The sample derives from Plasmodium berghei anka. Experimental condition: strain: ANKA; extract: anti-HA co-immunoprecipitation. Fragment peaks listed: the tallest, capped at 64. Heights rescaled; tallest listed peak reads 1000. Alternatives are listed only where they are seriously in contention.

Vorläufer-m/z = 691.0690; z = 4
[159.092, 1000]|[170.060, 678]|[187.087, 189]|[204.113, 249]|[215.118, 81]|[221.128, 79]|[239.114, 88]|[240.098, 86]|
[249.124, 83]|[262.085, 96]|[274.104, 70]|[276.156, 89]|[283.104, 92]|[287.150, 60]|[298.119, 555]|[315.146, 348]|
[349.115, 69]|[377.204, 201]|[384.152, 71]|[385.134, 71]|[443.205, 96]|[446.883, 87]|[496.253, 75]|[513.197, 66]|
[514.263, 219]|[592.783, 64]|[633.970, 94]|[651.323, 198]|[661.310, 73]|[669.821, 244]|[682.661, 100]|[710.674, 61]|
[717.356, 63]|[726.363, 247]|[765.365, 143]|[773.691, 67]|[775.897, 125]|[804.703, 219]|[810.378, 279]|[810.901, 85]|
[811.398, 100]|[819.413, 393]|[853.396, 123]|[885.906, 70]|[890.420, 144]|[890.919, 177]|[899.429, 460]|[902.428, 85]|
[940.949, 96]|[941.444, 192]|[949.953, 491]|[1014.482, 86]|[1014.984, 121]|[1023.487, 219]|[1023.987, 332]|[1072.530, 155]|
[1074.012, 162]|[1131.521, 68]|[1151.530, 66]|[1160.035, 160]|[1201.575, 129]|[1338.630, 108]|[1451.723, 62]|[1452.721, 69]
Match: WQQGN[Deamidated]TFTC[Carbamidomethyl]SVLHEGLHNHHTEK (confidence 0.95)
Modified residues: deamidation on N5 and carbamidomethylation on C9; Formula: C119H173N37O38S; Mass error: +0.2 ppm; Cleavages seen: 19 of 22; Residues the ladder does not order: W1-Q2, G15-L16, E22-K23
Ions assigned: 159.092 (imm(W)), 239.114 (internal HT), 249.124 (y4-NH3++), 262.085 (internal TC[Carbamidomethyl]), 274.104 (internal GN[Deamidated]T), 276.156 (y2), 287.150 (a2), 298.119 (b2-NH3), 315.146 (b2), 349.115 (internal TC[Carbamidomethyl]S), 377.204 (y3), 443.205 (b3), 446.883 (y11+++), 496.253 (y4-H2O), 514.263 (y4), 592.783 (y10-NH3++), 651.323 (y5), 661.310 (y11-NH3++), 669.821 (y11++), 682.661 (y17+++), 717.356 (y12-H2O++), 726.363 (y12++), 765.365 (y6), 773.691 (y20+++), 775.897 (y13++), 810.901 (y14-NH3++), 811.398 (y14-NH3++ isotope), 819.413 (y14++), 890.420 (y15-H2O++), 890.919 (y15-NH3++), 899.429 (y15++), 902.428 (y7), 940.949 (y16-H2O++), 941.444 (y16-NH3++), 949.953 (y16++), 1014.482 (y17-H2O++), 1014.984 (y17-H2O++ isotope), 1023.487 (y17++), 1023.987 (y17++ isotope), 1072.530 (y9), 1074.012 (y18++), 1131.521 (y19++), 1151.530 (y20-NH3++), 1160.035 (y20++), 1201.575 (y10), 1338.630 (y11), 1451.723 (y12), 1452.721 (y12 isotope)